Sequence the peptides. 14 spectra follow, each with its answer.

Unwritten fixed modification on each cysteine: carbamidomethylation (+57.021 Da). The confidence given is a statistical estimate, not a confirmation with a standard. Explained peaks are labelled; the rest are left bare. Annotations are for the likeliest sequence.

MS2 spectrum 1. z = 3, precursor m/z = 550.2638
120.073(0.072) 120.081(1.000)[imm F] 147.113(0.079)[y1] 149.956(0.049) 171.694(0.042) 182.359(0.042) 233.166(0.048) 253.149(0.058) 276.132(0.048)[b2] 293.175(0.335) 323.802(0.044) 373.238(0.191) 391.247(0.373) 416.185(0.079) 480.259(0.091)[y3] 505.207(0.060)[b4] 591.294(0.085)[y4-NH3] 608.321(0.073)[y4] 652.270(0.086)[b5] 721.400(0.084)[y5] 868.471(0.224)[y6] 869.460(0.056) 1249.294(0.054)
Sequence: FQDNFEFLQWFK (confidence 99%)

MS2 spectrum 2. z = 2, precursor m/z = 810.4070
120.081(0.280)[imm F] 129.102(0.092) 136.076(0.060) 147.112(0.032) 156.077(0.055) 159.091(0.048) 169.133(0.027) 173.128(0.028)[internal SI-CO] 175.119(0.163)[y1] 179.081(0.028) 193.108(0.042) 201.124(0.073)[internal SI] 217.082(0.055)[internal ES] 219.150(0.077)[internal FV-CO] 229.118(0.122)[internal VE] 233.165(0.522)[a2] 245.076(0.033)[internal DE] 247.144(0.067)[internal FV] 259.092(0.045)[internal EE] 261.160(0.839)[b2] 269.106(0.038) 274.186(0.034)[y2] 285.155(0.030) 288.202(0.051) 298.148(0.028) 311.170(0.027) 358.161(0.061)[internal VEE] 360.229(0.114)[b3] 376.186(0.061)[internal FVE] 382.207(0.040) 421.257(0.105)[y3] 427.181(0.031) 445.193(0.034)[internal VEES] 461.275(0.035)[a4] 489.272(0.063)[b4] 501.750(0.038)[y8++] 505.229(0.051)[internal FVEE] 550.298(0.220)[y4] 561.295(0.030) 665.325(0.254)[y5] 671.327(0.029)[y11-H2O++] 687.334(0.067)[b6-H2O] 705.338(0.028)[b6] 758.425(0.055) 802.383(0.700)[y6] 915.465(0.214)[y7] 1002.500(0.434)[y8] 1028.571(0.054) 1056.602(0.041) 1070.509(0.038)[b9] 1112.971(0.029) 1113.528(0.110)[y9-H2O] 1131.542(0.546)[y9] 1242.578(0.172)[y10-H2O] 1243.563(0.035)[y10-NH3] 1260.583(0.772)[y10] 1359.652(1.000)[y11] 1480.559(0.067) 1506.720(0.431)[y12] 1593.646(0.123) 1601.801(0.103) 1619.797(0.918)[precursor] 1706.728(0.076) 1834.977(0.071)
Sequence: IFVEESIHDEFVR (confidence 99%)

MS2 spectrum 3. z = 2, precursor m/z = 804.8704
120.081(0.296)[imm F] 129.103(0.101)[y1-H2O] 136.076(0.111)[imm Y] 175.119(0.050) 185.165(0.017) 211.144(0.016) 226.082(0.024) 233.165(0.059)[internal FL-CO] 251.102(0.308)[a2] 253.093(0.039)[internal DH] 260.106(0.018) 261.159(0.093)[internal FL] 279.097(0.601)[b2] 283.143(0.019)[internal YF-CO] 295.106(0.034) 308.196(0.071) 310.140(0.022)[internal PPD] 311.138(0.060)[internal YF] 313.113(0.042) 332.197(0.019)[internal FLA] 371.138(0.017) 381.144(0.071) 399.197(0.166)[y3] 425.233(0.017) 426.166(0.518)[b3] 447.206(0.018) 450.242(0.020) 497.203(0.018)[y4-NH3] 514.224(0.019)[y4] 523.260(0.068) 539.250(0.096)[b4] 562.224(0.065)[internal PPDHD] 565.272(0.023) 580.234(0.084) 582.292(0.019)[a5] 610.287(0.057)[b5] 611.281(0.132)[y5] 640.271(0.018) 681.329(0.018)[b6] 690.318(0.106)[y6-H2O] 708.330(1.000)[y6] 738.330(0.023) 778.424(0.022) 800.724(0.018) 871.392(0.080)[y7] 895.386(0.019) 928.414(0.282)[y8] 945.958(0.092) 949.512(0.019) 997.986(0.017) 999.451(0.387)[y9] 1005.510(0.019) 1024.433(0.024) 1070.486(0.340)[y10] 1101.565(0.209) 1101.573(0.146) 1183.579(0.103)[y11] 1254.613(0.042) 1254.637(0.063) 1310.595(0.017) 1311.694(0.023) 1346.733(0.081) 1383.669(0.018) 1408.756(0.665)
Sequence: DYFLAAGYPPDHDK (confidence 99%)

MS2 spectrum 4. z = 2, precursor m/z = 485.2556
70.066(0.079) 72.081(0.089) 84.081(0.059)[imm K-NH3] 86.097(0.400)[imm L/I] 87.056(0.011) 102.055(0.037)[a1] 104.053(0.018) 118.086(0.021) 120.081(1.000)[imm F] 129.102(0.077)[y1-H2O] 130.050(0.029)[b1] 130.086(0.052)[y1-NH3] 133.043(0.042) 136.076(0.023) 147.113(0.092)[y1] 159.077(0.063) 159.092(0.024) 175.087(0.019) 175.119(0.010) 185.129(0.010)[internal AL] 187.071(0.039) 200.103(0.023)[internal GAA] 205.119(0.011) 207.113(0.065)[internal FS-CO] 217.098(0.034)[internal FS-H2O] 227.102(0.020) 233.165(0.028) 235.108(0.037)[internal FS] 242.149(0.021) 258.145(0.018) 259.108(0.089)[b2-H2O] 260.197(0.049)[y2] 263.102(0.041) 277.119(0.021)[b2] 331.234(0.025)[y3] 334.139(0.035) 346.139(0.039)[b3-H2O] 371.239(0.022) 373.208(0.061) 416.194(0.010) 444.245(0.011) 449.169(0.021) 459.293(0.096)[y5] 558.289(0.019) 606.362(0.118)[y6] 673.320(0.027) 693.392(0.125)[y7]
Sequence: (ac)-SFSFGAALK (confidence 99%)

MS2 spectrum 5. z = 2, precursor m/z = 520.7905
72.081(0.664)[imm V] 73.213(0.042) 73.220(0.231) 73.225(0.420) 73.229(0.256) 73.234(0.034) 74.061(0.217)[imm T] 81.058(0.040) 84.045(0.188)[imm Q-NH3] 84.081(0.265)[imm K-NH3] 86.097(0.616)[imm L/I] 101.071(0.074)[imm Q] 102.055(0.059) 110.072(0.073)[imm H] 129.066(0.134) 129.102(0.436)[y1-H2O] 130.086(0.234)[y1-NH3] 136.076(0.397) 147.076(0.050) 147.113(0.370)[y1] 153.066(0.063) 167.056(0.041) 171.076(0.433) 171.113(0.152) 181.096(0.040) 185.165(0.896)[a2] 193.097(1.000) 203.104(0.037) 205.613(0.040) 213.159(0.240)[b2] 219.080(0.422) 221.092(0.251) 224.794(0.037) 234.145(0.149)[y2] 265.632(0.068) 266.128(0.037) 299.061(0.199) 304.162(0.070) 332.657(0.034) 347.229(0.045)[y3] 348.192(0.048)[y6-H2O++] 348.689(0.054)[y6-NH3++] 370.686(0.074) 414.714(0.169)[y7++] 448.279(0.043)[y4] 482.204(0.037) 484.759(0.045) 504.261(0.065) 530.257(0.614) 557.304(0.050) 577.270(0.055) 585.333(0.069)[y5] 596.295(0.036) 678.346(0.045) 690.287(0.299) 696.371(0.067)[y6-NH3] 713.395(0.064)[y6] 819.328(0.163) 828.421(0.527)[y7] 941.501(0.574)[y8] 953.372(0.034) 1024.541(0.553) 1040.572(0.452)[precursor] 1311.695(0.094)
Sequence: VLDQHTLSK (confidence 99%)

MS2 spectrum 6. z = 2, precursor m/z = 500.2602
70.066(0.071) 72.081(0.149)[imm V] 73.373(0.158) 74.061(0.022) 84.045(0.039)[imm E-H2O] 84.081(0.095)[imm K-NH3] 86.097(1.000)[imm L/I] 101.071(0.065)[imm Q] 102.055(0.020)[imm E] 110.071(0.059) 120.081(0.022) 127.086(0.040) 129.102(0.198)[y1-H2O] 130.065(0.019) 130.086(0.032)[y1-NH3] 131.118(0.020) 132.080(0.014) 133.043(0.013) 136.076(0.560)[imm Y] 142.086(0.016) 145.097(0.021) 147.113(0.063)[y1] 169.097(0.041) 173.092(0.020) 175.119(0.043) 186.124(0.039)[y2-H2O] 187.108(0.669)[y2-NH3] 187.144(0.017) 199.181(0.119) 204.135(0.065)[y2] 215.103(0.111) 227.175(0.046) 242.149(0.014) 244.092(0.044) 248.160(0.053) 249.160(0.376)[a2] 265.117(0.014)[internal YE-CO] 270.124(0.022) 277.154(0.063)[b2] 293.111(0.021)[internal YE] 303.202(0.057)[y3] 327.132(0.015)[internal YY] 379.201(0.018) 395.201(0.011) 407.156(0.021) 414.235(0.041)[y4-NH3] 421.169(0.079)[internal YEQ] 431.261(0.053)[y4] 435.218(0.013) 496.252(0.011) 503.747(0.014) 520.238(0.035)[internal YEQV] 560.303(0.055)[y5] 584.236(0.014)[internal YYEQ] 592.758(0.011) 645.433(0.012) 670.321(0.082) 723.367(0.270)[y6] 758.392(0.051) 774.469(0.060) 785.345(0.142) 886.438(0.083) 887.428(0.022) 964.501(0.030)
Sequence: IYYEQVGK (confidence 99%)

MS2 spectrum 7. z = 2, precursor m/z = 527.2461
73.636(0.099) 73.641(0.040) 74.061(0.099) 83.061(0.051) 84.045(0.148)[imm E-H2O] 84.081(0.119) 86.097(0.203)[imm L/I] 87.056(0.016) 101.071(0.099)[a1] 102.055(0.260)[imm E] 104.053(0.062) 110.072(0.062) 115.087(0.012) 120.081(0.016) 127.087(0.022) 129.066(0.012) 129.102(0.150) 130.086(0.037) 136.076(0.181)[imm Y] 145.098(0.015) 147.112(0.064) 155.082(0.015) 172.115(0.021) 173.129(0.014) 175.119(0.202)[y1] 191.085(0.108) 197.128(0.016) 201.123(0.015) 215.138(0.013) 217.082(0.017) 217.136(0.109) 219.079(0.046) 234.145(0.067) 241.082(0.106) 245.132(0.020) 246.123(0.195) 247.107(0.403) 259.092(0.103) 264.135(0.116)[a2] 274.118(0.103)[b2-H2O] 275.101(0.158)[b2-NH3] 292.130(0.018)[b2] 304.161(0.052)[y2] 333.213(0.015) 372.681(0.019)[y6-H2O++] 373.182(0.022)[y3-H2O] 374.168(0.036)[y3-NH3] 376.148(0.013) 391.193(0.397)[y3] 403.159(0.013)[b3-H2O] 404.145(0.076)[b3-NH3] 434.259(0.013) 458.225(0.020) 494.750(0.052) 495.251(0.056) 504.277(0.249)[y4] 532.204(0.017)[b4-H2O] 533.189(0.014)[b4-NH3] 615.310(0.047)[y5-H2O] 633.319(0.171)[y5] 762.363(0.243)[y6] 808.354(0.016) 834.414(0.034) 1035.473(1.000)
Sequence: QYEEISER (confidence 99%)

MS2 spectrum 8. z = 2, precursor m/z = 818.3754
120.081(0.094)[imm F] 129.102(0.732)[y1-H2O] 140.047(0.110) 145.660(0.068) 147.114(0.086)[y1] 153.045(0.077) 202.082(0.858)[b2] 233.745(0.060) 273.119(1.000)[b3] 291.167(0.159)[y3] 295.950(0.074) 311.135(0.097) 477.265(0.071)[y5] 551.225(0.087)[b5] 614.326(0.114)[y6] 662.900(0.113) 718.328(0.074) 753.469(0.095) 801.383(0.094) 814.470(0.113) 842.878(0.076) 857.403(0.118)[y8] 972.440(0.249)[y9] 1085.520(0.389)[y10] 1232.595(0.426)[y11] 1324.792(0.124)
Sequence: SNAMFLDQDHSVGSK (confidence 99%)

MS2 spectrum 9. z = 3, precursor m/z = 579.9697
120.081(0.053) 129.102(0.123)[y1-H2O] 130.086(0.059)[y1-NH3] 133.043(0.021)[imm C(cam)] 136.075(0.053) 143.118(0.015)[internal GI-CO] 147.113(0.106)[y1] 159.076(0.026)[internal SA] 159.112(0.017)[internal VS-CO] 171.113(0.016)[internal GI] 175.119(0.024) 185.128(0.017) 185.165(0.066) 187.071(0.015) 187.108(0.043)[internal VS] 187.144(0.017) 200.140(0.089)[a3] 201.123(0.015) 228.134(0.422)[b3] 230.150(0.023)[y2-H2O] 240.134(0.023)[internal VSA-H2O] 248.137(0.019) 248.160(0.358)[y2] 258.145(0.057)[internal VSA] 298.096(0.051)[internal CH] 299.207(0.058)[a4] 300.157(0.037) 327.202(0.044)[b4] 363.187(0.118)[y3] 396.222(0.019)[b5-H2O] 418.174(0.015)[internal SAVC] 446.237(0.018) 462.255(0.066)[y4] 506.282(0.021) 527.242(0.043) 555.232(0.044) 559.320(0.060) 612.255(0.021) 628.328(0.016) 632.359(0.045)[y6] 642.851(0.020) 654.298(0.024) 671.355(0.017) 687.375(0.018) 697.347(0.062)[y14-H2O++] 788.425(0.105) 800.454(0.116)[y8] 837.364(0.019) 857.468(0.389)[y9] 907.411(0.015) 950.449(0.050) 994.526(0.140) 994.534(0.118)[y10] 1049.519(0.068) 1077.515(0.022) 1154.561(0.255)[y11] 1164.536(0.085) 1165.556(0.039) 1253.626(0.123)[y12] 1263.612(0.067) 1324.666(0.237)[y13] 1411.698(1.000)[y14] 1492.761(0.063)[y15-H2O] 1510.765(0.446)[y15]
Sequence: GGIVSAVCHGPAGIVDTK (confidence 99%)

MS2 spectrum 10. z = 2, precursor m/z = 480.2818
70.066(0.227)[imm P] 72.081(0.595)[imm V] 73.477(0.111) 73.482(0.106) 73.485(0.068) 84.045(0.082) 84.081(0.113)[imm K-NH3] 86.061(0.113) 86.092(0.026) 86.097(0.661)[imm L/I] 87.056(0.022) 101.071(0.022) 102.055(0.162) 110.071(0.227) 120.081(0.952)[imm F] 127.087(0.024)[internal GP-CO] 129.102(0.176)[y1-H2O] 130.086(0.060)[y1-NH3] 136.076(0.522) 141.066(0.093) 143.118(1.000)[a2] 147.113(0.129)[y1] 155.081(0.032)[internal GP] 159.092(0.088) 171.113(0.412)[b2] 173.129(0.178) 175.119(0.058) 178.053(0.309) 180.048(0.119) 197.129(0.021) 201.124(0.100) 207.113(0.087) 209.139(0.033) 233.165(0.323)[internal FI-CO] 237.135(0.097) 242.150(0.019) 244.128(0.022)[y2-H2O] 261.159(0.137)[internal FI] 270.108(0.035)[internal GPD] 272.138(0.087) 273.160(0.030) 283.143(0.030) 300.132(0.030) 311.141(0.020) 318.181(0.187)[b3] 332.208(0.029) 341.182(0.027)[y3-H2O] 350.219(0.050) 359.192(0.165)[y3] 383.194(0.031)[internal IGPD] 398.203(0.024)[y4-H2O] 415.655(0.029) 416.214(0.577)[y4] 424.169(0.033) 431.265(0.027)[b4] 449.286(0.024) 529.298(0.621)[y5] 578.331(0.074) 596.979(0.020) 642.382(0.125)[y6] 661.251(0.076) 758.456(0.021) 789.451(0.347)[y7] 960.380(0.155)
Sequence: AVFIIGPDK (confidence 99%)

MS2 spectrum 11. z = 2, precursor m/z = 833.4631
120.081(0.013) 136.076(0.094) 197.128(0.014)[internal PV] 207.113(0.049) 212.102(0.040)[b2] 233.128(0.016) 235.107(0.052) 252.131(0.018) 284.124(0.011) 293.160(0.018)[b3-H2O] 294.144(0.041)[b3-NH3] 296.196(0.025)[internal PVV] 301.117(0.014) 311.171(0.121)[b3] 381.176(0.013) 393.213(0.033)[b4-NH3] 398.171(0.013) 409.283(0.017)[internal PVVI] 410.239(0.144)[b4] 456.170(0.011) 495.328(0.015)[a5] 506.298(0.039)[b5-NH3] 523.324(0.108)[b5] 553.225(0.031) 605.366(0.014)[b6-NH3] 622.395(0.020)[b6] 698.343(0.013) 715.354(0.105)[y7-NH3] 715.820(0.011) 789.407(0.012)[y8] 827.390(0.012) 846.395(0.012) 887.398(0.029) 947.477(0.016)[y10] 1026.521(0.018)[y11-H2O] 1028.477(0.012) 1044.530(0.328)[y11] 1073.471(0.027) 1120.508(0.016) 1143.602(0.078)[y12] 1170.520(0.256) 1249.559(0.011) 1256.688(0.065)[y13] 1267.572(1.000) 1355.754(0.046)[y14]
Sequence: NPVVIVPGTGGSQIEAK (confidence 90%)

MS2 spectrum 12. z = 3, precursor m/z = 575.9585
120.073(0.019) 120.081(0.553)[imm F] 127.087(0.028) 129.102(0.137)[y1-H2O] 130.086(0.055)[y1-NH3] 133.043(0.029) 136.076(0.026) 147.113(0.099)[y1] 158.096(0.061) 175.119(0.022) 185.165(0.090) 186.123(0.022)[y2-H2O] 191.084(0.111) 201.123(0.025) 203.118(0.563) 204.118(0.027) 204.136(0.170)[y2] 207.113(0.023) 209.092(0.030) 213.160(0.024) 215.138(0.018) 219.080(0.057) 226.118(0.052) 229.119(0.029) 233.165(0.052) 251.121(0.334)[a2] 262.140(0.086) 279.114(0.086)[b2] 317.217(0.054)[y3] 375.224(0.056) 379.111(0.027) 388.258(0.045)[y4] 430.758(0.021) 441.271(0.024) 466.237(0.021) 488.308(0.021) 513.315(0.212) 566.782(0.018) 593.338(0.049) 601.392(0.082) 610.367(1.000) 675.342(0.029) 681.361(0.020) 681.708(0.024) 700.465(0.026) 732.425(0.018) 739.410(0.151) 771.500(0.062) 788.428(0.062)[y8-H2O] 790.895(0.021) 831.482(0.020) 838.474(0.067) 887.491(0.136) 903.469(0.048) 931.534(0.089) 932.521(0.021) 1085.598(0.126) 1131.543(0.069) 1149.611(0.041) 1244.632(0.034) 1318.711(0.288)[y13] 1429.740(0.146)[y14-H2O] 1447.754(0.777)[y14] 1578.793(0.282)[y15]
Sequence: FMESTARPAAFEALGK (confidence 90%)

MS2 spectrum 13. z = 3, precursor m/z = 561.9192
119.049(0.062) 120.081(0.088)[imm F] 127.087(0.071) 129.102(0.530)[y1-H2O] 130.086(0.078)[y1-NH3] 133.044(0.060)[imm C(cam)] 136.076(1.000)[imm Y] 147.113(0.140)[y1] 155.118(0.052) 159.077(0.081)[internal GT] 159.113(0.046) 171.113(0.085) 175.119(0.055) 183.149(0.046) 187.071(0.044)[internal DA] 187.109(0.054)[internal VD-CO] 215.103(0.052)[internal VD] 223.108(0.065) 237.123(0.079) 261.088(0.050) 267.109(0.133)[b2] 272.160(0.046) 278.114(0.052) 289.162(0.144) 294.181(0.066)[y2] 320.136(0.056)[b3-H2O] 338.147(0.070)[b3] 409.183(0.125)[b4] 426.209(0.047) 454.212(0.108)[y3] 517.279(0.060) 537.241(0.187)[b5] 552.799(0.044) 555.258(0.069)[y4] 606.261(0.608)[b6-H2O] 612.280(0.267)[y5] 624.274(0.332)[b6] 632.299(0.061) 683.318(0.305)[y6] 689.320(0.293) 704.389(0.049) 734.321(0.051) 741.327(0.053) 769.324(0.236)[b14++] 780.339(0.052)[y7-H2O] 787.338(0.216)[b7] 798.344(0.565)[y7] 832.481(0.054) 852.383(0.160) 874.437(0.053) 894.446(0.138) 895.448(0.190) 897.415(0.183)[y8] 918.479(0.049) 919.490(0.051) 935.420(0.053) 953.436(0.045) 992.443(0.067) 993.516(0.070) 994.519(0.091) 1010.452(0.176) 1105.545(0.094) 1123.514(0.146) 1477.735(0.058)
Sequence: HEAAQSYVDAGTCFK (confidence 99%)

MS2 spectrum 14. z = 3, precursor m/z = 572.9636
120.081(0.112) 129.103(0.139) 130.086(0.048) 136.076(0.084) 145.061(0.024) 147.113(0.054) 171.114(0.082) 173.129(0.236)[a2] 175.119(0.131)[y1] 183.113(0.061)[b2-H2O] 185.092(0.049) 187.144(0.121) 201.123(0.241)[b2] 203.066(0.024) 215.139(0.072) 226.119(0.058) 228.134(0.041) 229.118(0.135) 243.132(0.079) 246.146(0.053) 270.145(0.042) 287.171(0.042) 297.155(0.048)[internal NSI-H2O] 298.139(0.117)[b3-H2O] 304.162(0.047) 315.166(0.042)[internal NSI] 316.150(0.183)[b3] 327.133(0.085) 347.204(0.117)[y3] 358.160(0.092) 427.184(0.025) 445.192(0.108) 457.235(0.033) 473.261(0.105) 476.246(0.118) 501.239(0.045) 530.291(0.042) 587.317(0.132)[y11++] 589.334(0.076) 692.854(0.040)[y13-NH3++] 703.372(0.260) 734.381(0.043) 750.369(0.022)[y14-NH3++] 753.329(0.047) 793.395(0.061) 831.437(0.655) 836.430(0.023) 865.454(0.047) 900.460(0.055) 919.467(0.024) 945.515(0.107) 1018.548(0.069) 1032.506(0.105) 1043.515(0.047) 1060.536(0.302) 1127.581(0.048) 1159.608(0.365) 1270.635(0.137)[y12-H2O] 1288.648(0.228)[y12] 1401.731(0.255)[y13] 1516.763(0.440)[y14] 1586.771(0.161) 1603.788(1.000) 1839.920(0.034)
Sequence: SLDLDGNSILNDLATR (confidence 90%)

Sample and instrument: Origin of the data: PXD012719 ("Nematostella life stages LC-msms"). Organism(s): Nematostella vectensis. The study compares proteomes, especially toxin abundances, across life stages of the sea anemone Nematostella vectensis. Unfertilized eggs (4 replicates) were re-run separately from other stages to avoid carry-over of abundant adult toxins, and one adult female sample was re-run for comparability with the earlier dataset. Eggs dejellied with cysteine; lysis in 8 M urea/ammonium bicarbonate, DTT/iodoacetamide, trypsin digestion, C18 StageTip desalting; nanoUHPLC 180-min gradient on 50 cm PepMap C18, Q Exactive Plus, data-dependent top-15 HCD. Protease used: trypsin. Note that fragments of known charge are reported as if singly charged.